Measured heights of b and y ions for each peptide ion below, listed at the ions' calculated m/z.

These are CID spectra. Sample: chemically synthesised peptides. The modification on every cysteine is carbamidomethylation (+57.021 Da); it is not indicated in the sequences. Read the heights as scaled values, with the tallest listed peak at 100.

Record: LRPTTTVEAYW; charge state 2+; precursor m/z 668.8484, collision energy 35
205.097	10	y1
270.192	5	b2
367.245	2	b3
368.160	27	y2
385.232	3	b7++
439.198	5	y3
449.753	8	b8++
468.293	4	b4
566.803	100	b10++
568.240	14	y4
569.341	8	b5
612.306	29	y10++
768.356	2	y6
769.457	21	b7
869.404	2	y7
898.499	21	b8
969.536	60	b9
970.452	23	y8
1067.504	13	y9
1132.600	61	b10

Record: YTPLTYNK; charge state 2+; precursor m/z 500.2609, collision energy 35
265.118	37	b2
368.205	55	y6++
424.219	1	y3
475.255	1	b4
525.267	2	y4
576.303	1	b5
735.404	100	y6

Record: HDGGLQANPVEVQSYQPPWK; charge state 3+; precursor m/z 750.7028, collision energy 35
264.152	1	y4++
397.183	1	b8++
445.709	2	b9++
480.220	2	b5
495.244	4	b10++
517.259	2	y8++
527.298	67	y4
559.765	15	b11++
566.793	3	y9++
608.279	4	b6
609.299	20	b12++
631.314	2	y10++
655.356	9	y5
673.328	15	b13++
679.316	6	b7
680.848	2	y11++
716.844	22	b14++
729.375	10	y12++
786.396	1	y13++
793.359	11	b8
798.376	9	b15++
818.420	17	y6
821.915	1	y14++
862.405	100	b16++
885.944	1	y15++
890.411	2	b9
905.452	18	y7
910.932	3	b17++
989.480	4	b10
999.508	1	y18++
1033.510	7	y8
1052.498	17	b19++
1057.021	1	y19++
1118.522	6	b11
1132.579	2	y9
1217.591	5	b12
1261.621	2	y10

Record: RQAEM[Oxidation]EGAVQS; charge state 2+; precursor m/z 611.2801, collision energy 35
234.108	16	y2
285.167	1	b2
333.177	8	y3
356.204	9	b3
445.195	14	b8++
461.235	2	y5
485.247	6	b4
494.729	67	b9++
558.759	100	b10++
590.278	3	y6
632.282	3	b5
737.313	2	y7
761.325	2	b6
866.356	2	y8
889.383	42	b8
937.393	1	y9
988.452	61	b9